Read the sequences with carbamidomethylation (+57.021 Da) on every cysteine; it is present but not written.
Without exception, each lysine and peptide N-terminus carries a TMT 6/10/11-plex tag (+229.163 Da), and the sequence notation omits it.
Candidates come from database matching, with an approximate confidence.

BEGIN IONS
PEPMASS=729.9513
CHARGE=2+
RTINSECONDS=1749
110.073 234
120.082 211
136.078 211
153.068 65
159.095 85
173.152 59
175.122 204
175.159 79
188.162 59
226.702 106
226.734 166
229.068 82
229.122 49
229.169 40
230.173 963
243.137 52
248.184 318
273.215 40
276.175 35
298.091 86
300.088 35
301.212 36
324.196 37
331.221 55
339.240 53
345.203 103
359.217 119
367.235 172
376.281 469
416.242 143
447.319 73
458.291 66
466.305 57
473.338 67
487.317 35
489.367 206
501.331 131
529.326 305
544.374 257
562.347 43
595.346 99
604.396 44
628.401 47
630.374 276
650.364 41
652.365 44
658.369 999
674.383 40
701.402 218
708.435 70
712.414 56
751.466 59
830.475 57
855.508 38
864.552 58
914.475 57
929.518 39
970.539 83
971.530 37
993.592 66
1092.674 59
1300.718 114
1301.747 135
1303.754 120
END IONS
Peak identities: 376.281 -> y_1 | 489.367 -> y_2 | 604.396 -> y_3 | 751.466 -> y_4 | 864.552 -> y_5 | 993.592 -> y_6 | 1092.674 -> y_7 | 367.235 -> b_1 | 466.305 -> b_2 | 595.346 -> b_3 | 708.435 -> b_4 | 855.508 -> b_5 | 970.539 -> b_6 | 339.240 -> a_1 | 110.073 -> imm. H | 120.082 -> imm. F | 230.173 -> cleaved tag | 971.530 -> b_6+i
Interpretation: HVELFDLK (prob. 99%)
Mods: only the fixed ones
Elemental formula: C63[13C]8H113N13[15N]2O17
Calculated mass: 1457.8648 Da
Precursor mass error: +15.9 ppm
Bond coverage: 7 of 7
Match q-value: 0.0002
Order not fixed by the main ion series: none

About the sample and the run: The sample was obtained from Arabidopsis thaliana. Conditions of this sample: material: whole seedlings. The protease used was trypsin. Fragment spectra were generated by HCD and measured on Q Exactive.